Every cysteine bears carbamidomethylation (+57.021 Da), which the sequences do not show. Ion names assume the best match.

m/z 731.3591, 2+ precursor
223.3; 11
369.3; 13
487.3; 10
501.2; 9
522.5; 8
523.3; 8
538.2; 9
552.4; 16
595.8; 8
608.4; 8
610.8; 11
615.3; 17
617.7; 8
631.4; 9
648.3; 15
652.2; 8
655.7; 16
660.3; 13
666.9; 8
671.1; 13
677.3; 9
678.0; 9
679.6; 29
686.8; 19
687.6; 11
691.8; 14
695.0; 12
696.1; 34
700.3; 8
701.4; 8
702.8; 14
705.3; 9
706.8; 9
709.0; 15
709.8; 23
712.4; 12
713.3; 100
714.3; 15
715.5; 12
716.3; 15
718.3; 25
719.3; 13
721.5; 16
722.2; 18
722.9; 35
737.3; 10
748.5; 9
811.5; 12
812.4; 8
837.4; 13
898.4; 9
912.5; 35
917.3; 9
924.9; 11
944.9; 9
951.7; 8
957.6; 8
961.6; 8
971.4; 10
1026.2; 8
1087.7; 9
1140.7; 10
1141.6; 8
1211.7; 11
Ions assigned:
y6 696.1
y7 811.5
y8 912.5
y10 1140.7
y11 1211.7
precursor-H2O++ 722.2
y10 isotope 1141.6
Suggested sequence: YSADLTDSTTIFK
Reliability: high
Mods: none | Monoisotopic mass: 1460.7035 Da | Intensity explained: 14% | Backbone bonds with an ion: 5 of 12 | From protein: Pesticidal crystal protein domain-containing protein (KP509_17G043800, A0A8T2STV0) | Position in protein: 231-243 | Taxon: Ceratopteris richardii | Measured neutral mass: 1460.704 Da | Order not shown by the fragments: Y1-S2, D4-L5, S8-K13

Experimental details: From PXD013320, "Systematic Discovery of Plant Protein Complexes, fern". Origin (species): Ceratopteris richardii. Conditions of this sample: run type: fraction series; material: frond extract; extract: native extract, size exclusion chromatography. Proteins were cut into peptides with trypsin. The instrument in this experiment was Orbitrap Fusion. Low-resolution MS/MS; allow 0.5 m/z on fragment masses.